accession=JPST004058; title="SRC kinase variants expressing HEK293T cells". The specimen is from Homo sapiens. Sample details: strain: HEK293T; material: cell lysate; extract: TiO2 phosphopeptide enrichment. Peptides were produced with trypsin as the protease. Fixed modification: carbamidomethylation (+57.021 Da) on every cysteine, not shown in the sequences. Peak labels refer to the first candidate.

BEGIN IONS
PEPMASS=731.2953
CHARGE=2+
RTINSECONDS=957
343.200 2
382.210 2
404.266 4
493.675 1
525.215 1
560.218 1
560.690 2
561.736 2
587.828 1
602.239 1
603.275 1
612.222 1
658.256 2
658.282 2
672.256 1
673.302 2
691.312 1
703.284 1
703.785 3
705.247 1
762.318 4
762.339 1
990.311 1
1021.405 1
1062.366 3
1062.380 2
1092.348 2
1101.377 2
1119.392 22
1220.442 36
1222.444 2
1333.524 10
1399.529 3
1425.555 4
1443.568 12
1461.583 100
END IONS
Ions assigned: y3 +TRK (404.27), y5 +Y(ph)D (762.32), y7 +GY(ph) (1062.37), y8 +G (1119.39), y9 +T (1220.44), y10 +L (1333.52), b4 (343.20), y8-H2O (1101.38), y10-H2O++ (658.26), b5-H2O (382.21), precursor (1461.58)
Assignment: GALTGGY(ph)Y(ph)DTRK, probability 0.80; else GALTGGY(ph)YDT(ph)RK, probability 0.15
Protein: Structural maintenance of chromosomes protein 3 (SMC3, Q9UQE7); Species: Homo sapiens